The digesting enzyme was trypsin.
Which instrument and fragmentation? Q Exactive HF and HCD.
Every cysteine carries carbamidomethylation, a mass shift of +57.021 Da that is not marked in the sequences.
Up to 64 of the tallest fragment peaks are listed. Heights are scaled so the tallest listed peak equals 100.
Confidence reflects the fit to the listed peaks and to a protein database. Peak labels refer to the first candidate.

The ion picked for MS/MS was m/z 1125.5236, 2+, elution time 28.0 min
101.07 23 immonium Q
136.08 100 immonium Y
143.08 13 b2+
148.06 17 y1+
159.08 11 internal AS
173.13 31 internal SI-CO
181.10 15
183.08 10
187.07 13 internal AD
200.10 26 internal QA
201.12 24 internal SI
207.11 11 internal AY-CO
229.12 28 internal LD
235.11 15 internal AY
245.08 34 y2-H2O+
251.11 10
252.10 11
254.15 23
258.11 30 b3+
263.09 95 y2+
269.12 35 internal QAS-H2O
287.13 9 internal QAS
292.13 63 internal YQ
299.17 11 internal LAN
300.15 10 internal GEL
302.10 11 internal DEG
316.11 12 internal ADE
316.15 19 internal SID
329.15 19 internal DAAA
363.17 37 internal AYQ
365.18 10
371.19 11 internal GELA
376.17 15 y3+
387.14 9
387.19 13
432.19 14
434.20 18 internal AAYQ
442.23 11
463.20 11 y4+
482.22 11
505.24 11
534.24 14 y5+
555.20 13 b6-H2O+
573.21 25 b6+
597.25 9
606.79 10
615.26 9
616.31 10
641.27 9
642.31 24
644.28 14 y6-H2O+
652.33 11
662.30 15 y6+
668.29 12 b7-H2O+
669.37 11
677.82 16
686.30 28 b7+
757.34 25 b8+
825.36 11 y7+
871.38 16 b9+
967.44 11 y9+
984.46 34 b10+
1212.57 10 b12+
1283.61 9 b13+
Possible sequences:
1. AADEGELANLLDAAAYQASIDE (confident)
Formula: C95H148N24O39 | Mass error: -0.4 ppm | Matched intensity: 79% | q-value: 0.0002 | Precursor neutral mass: 2249.033 Da | Order not shown by the fragments: E4-E6, L11-D12